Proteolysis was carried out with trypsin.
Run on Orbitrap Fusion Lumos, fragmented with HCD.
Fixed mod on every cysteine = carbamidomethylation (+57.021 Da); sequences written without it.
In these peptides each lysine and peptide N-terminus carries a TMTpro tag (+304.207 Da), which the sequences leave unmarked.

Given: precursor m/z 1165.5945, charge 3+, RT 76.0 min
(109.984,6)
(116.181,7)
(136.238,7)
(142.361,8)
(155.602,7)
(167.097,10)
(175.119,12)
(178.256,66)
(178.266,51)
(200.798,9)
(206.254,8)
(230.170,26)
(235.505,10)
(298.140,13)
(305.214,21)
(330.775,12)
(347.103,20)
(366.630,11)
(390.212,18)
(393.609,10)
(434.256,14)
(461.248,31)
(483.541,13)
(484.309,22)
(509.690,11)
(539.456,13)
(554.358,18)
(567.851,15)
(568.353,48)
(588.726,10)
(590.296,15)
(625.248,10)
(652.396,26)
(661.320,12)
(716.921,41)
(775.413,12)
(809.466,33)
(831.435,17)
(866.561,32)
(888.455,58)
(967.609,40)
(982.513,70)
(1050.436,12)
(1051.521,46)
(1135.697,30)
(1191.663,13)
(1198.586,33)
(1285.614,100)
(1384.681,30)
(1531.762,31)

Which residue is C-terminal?
Residue: arginine (R).

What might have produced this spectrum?
EKTPAPAEGQCADFVSFYGGLAEASQR
Confidence: 0.99

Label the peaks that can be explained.
1285.614 y12; 982.513 b13++; 888.455 y9; 568.353 b5++; 1051.521 y10; 716.921 b8++; 967.609 b3; 809.466 b10++; 1198.586 y11; 866.561 b2; 1531.762 y14; 461.248 y4; 1384.681 y13; 1135.697 b5; 652.396 b7++; 484.309 b3++; 305.214 tag ion; 347.103 internal-CAD; 390.212 y3; 831.435 y8; 590.296 y5; 434.256 b1; 298.140 internal-PAE; 661.320 y6; 175.119 y1

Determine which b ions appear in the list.
b1, b2, b3, b5, b7, b8, b10 and b13.

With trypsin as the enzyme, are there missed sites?
1, after K2.

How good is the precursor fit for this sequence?
The computed m/z is 1165.5884; the error is therefore +5.2 ppm.

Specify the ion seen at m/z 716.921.
m/z 716.921 is assigned as b8++, that is, the first 8 residues (EKTPAPAE), charge 2+.